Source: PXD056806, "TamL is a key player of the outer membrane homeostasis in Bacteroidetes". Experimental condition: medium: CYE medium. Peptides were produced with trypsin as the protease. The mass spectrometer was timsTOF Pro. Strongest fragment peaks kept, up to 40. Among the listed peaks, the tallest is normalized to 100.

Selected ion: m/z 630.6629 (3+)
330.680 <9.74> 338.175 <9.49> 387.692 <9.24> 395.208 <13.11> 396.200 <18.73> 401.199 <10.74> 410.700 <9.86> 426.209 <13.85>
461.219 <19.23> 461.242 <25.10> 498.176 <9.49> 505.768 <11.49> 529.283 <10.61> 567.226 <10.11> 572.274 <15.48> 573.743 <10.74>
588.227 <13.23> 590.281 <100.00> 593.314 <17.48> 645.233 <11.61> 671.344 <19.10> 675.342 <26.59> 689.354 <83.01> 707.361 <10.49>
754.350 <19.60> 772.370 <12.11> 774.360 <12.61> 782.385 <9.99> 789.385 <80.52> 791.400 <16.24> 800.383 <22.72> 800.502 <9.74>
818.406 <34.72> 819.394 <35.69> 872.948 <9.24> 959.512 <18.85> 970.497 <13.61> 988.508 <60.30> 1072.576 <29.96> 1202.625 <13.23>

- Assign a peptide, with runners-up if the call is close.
  KFADVNNIGLEVETNAR (99%)

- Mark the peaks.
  {"338.175": "b6++", "461.242": "y4", "572.274": "y5-H2O", "590.281": "y5", "671.344": "y6-H2O", "675.342": "b6", "689.354": "y6", "772.370": "b7-NH3", "789.385": "b7", "800.383": "y7-H2O", "818.406": "y7", "970.497": "y9-H2O", "988.508": "y9", "1072.576": "b10"}

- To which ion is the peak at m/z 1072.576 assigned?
  The annotation at m/z 1072.576 is b10, which stands for the first 10 residues (KFADVNNIGL), charge 1+.

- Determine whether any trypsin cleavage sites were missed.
  1 in total, after K1.

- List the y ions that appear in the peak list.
  y4, y5, y6, y7 and y9.

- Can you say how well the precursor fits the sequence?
  Computed m/z 630.6620, giving +1.4 ppm error.